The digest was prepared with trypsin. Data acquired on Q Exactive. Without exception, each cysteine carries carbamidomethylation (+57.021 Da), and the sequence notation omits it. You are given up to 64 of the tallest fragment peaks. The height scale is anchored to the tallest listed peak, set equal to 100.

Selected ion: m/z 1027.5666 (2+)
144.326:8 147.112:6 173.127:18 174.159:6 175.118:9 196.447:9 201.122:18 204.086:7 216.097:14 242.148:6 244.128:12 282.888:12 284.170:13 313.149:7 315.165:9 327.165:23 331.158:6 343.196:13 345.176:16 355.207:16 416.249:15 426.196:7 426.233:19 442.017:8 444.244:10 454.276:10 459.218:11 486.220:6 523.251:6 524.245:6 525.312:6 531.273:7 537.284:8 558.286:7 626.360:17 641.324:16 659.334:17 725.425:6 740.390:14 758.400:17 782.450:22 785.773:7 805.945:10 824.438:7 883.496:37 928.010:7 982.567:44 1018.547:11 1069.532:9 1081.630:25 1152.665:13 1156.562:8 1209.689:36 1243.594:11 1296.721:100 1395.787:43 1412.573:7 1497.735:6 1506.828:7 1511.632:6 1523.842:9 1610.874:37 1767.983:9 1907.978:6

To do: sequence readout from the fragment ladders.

A precursor at m/z 1027.5666 with charge 2+ means a neutral mass of 2053.119 Da.

Reading the y ions from the C-terminus, with water plus a proton (19.018) as the start:
y1 147.112: +128.094 = K
y2 284.170: +137.058 = H
y3 355.207: +71.037 = A
y4 454.276: +99.069 = V
y5 525.312: +71.036 = A
y6 626.360: +101.048 = T
y7 725.425: +99.065 = V
y8 782.450: +57.025 = G
y9 883.496: +101.046 = T
y10 982.567: +99.071 = V
y11 1081.630: +99.063 = V
y12 1152.665: +71.035 = A
y13 1209.689: +57.024 = G
y14 1296.721: +87.032 = S
y15 1395.787: +99.066 = V
y16 1523.842: +128.055 = Q
y17 1610.874: +87.032 = S
Step from the final y ion to the whole peptide (MH+): 443.25 = residues left unassigned

We read the b series from the N-terminus, starting from a proton (1.007):
b2 201.122: +200.115 = a gap that could be L/I + S, or T + V
b4 345.176: +144.054 = a gap that could be G + S
b5 444.244: +99.068 = V
b6 531.273: +87.029 = S
b7 659.334: +128.061 = Q
b8 758.400: +99.066 = V

These singly charged ions give only part of the sequence: <gap 200.115><gap 144.054>VSQVSGAVVTGVTAVAHK.

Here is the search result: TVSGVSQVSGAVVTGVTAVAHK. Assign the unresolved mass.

Gap 200.115 -> TV (200.116)
Gap 144.054 -> SG (144.053)
Whole peptide: calculated 2053.117 Da, measured 2053.119.

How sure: confident, 99%
Assignments: 147.11 = y1 | 284.17 = y2 | 355.21 = y3 | 454.28 = y4 | 525.31 = y5 | 626.36 = y6 | 725.43 = y7 | 782.45 = y8 | 883.50 = y9 | 982.57 = y10 | 1081.63 = y11 | 1152.67 = y12 | 1209.69 = y13 | 1296.72 = y14 | 1395.79 = y15 | 1523.84 = y16 | 1610.87 = y17 | 805.95 = y17²⁺ | 201.12 = b2 | 345.18 = b4 | 444.24 = b5 | 531.27 = b6 | 659.33 = b7 | 758.40 = b8 | 1506.83 = y16-NH3 | 327.17 = b4-H2O | 426.23 = b5-H2O | 641.32 = b7-H2O | 740.39 = b8-H2O | 173.13 = a2 | 416.25 = a5 | 1018.55 = p-H2O²⁺ | 216.10 = int. SQ | 242.15 = int. AVA | 244.13 = int. VSG | 315.17 = int. VSQ | 331.16 = int. SGVS | 343.20 = int. VSGV